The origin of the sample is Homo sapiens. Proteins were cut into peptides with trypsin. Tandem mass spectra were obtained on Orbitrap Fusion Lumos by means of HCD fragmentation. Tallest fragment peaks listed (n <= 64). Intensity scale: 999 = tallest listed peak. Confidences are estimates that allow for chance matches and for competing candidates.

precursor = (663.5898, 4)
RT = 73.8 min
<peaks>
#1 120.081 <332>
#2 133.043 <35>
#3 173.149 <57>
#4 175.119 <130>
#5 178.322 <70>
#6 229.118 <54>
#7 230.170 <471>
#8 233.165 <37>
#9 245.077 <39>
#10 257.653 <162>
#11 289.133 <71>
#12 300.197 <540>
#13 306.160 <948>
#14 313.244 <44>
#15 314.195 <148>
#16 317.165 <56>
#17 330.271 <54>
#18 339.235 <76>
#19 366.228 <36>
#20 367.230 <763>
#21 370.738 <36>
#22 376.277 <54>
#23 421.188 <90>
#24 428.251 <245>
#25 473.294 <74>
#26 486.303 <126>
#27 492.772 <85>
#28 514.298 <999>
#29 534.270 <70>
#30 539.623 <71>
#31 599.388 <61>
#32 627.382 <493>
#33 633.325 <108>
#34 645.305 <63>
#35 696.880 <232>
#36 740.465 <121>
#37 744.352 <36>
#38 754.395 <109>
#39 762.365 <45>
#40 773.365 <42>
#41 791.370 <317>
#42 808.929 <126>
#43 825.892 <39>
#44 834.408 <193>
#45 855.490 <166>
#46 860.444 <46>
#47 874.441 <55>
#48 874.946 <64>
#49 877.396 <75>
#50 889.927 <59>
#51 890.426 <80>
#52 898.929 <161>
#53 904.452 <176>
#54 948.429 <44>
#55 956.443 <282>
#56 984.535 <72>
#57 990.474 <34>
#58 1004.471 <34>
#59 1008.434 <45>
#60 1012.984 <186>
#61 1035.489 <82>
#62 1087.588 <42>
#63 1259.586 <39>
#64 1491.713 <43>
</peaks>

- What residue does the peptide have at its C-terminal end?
  The residue is arginine (R).

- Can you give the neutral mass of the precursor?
  Evaluating 4 × (m/z − 1.00728) gives 2650.330 Da.

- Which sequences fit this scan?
  [TMT6plex]-HFILDEC[Carbamidomethyl]DK[TMT6plex]MLEQLDMR
Confidence in the match: very strong

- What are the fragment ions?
  120.081 [imm F], 133.043 [imm C(cam)], 175.119 [y1], 229.118 [int LD], 230.170 [cleaved tag], 245.077 [int DE], 257.653 [b2++], 289.133 [y2-NH3], 306.160 [y2], 314.195 [b3++], 339.235 [a1], 367.230 [b1], 370.738 [b4++], 421.188 [y3], 428.251 [b5++], 473.294 [int DK[TMT6plex]], 486.303 [a2], 492.772 [b6++], 514.298 [b2], 534.270 [y4], 539.623 [b9+++], 599.388 [a3], 627.382 [b3], 633.325 [int C[Carbamidomethyl]DK[TMT6plex]], 645.305 [y5-NH3], 696.880 [y9++], 740.465 [b4], 754.395 [y10++], 762.365 [int EC[Carbamidomethyl]DK[TMT6plex]], 773.365 [y6-H2O], 791.370 [y6], 808.929 [b9++], 825.892 [y11-NH3++], 834.408 [y11++], 855.490 [b5], 874.441 [b10++], 874.946 [b10++ M+1], 889.927 [y12-H2O++], 890.426 [y12-NH3++], 898.929 [y12++], 904.452 [y7], 956.443 [y13++], 984.535 [b6], 1004.471 [y14-NH3++], 1012.984 [y14++], 1035.489 [y8], 1259.586 [b8]

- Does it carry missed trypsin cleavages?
  The number of missed sites is 1: after K9.

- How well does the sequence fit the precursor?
  m/z calculated: 663.5904. Resulting error: -0.8 ppm.

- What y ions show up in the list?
  y1, y2, y3, y4, y6, y7, y8, y9, y10, y11, y12, y13 and y14.